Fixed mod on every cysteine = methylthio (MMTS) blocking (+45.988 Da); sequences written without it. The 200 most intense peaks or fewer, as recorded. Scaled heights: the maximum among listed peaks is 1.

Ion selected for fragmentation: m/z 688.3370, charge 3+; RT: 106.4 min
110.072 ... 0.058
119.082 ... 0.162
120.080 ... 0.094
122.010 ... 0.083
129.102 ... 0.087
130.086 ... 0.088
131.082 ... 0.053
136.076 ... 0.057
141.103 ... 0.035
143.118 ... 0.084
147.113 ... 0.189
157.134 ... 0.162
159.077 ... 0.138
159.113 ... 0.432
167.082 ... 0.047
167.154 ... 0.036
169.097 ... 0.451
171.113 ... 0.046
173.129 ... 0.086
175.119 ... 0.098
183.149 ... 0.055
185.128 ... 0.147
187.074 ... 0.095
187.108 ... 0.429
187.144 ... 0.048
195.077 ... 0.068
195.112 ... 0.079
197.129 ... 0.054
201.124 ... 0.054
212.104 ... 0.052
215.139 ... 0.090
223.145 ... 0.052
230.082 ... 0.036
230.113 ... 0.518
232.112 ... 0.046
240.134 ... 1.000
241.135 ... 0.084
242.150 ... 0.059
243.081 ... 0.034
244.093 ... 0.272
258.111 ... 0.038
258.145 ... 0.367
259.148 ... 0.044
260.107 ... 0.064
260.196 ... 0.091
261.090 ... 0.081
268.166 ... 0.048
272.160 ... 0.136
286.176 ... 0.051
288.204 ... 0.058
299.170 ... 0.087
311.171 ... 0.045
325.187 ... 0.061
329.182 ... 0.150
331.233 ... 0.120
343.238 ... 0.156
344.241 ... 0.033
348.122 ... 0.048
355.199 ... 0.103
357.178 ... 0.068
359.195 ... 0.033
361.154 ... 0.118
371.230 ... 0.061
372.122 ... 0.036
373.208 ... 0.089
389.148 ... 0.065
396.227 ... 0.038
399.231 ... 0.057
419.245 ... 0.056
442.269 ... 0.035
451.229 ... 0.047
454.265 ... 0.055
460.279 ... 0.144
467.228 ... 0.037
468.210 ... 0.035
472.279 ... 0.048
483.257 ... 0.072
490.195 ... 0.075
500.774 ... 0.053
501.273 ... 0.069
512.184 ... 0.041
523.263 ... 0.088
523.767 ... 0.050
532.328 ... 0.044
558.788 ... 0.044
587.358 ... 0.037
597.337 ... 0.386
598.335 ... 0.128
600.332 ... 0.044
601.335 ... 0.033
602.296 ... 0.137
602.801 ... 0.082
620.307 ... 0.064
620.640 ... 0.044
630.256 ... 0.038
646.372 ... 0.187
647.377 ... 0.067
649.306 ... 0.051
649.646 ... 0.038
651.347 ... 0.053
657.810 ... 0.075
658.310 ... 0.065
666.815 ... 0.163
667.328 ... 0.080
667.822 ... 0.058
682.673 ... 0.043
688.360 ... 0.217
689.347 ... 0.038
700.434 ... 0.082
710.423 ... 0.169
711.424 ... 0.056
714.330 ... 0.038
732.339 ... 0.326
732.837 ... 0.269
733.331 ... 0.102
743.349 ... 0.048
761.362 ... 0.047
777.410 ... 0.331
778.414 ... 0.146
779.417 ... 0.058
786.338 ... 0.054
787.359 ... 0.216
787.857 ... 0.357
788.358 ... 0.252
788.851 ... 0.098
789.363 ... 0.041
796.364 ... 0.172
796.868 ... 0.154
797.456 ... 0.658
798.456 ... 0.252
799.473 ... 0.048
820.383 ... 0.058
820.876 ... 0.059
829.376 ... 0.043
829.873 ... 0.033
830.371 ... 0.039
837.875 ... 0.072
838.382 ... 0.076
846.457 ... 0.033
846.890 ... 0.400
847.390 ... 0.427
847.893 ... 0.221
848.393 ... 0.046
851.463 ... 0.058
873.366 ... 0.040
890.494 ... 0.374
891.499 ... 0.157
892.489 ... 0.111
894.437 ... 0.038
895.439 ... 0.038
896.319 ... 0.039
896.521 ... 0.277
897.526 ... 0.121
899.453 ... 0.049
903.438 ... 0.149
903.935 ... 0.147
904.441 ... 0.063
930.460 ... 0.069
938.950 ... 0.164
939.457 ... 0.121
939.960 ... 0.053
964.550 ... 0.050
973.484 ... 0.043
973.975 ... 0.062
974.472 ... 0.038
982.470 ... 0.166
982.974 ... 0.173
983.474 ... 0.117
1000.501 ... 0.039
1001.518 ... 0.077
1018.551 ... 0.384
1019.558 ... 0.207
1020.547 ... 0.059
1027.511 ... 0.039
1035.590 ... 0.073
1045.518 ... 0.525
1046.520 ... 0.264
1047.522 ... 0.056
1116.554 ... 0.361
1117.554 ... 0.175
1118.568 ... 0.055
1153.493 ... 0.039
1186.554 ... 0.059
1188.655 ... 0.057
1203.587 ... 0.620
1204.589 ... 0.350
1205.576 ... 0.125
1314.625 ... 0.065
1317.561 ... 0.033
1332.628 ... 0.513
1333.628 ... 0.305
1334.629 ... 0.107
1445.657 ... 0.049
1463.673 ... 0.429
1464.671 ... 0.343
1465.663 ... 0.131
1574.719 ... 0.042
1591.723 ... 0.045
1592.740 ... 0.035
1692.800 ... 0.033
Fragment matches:
m/z 240.134: b3-18
m/z 797.456: y7
m/z 1203.587: y11
m/z 1045.518: y9
m/z 230.113: internal TQ
m/z 1332.628: y12
m/z 169.097: b2-18
m/z 159.113: a2
m/z 187.108: b2
m/z 1463.673: y13
m/z 847.390: y15(2+) iso1
m/z 846.890: y15(2+)
m/z 597.337: y5
m/z 258.145: b3
m/z 1116.554: y10
m/z 787.857: y14-17(2+)
m/z 1204.589: y11 iso1
m/z 1464.671: y13 iso1
m/z 732.339: y13(2+)
m/z 1333.628: y12 iso1
m/z 896.521: y8
m/z 732.837: y13(2+) iso1
m/z 1046.520: y9 iso1
m/z 788.358: y14-17(2+) iso1
m/z 798.456: y7 iso1
m/z 847.893: y15(2+) iso2
m/z 787.359: y14-18(2+)
m/z 147.113: y1
m/z 1117.554: y10 iso1
m/z 982.974: y18(2+) iso1
m/z 796.364: y14(2+)
m/z 710.423: y6
m/z 982.470: y18(2+)
m/z 938.950: y17(2+)
m/z 666.815: y12(2+)
m/z 157.134: internal AL-28
m/z 796.868: y14(2+) iso1
m/z 903.438: y16(2+)
m/z 903.935: y16(2+) iso1
m/z 185.128: internal AL
m/z 460.279: y4
m/z 159.077: internal SA
m/z 602.296: y11(2+)
m/z 272.160: internal SAL
m/z 1465.663: y13 iso2
m/z 598.335: y5 iso1
m/z 897.526: y8 iso1
m/z 939.457: y17(2+) iso1
m/z 331.233: y3
m/z 361.154: internal TQM
m/z 983.474: y18(2+) iso2
m/z 1334.629: y12 iso2
m/z 260.196: y2
m/z 215.139: internal LT
m/z 373.208: internal SALT
m/z 523.263: y9(2+)
m/z 130.086: y1-17
m/z 129.102: y1-18
m/z 299.170: y5(2+)
m/z 173.129: internal SI-28
m/z 602.801: y11(2+) iso1
m/z 261.090: internal ME
m/z 838.382: y15-18(2+) iso1
m/z 490.195: internal TQME
m/z 657.810: y12-18(2+)
m/z 837.875: y15-18(2+)
m/z 658.310: y12-18(2+) iso1
m/z 1314.625: y12-18
m/z 389.148: internal QME
m/z 260.107: internal QM
m/z 904.441: y16(2+) iso2
m/z 371.230: b4
m/z 1186.554: y11-17
m/z 110.072: imm(H)
m/z 399.231: y7(2+)
m/z 1047.522: y9 iso2
m/z 711.424: y6 iso1
m/z 454.265: b5-18
m/z 197.129: internal LT-18
m/z 201.124: internal SI
m/z 939.960: y17(2+) iso2
m/z 131.082: internal SA-28
m/z 212.104: internal TQ-18
m/z 286.176: internal ALT
m/z 523.767: y9(2+) iso1
m/z 1445.657: y13-18
m/z 348.122: internal MES
m/z 268.166: internal ALT-18
m/z 472.279: b5
m/z 187.144: internal LT-28
m/z 451.229: internal IHEA
m/z 232.112: internal QM-28
m/z 848.393: y15(2+) iso3
m/z 1591.723: y14
m/z 600.332: b6
m/z 259.148: b3 iso1
m/z 558.788: y10(2+)
m/z 1574.719: y14-17
m/z 1027.511: y9-18
m/z 894.437: y16-18(2+)
m/z 467.228: internal SIHE
m/z 442.269: y4-18
m/z 243.081: internal ME-18
m/z 601.335: b6 iso1
Best hit: VSALTQMESACVSIHEALK
Conf.: very high
Precursor mass error: -0.3 ppm
Matched intensity: 70%
Bonds covered: 18 of 18
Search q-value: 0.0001
From protein: Transmembrane emp24 domain-containing protein 7 (Tmed7, D3ZTX0)
Residues: 143-161
Taxon: Rattus norvegicus
Residues the ladder does not order: none

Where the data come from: Material from Rattus norvegicus was analysed. Sample details: strain: BXH6 recombinant inbred; material: liver; genotype: Tuft1 nonsense mutant. The protease here was trypsin. Mass spectrometer: Orbitrap Exploris 480. Fragmentation method: HCD.